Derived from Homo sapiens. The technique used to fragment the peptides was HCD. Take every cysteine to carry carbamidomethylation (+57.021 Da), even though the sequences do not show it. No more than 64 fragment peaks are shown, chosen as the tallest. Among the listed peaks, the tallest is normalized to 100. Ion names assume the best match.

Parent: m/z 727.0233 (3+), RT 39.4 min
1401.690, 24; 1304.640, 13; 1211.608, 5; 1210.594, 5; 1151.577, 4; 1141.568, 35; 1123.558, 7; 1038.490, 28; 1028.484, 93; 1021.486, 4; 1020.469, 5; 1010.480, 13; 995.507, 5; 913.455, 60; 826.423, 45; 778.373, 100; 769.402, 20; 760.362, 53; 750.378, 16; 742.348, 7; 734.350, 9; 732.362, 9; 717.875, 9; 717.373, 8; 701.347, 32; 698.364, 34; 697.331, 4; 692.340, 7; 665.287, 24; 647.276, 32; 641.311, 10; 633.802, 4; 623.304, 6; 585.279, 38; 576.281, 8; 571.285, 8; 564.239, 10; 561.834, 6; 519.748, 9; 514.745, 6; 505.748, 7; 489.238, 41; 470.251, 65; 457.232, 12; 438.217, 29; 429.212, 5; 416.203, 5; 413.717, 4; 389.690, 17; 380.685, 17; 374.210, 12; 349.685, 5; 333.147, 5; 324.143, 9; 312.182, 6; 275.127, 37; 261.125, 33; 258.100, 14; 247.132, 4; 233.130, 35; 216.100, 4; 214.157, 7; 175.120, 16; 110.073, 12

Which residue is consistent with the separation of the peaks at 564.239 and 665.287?
It works out to 101.048, which fits threonine (T) (residue mass 101.048).

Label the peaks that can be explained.
ion	m/z
y1	175.12
y2	312.18
y4	470.25
y5	585.28
y6	698.36
y6 2+	349.69
y7	769.40
y8	826.42
y8 2+	413.72
y9	913.46
y9 2+	457.23
y10	1028.48
y10 2+	514.75
y11	1141.57
y11 2+	571.29
y12	1304.64
y13	1401.69
y13 2+	701.35
b2	275.13
b5	564.24
b6	665.29
b6 2+	333.15
b7	778.37
b7 2+	389.69
b8 2+	438.22
b9	1038.49
b9 2+	519.75
b10	1151.58
b11 2+	633.80
y10-H2O	1010.48
y11-H2O	1123.56
y13-H2O 2+	692.34
b6-H2O	647.28
b6-H2O 2+	324.14
b7-H2O	760.36
b7-H2O 2+	380.69
b8-H2O 2+	429.21
a2	247.13
a7	750.38
internal SGA	216.10
internal PY-CO	233.13
internal PY	261.13
internal LPY	374.21
internal PYLD	489.24
imm H	110.07

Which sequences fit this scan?
HHSMATLPYLDSGALDGTHR
Certainty: 0.99

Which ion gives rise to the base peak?
What appears at m/z 778.373 is b7, namely the first 7 residues (HHSMATL), charge 1+.

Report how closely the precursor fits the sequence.
Calculated m/z: 727.0165; error: +9.4 ppm.

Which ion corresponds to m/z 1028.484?
m/z: 1028.484 | Ion: y10 | Description: the last 10 residues (DSGALDGTHR), charge 1+

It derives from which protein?
CMP-N-acetylneuraminate-beta-galactosamide-alpha-2,3-sialyltransferase 2 (ST3GAL2, Q16842), residues 28 to 47.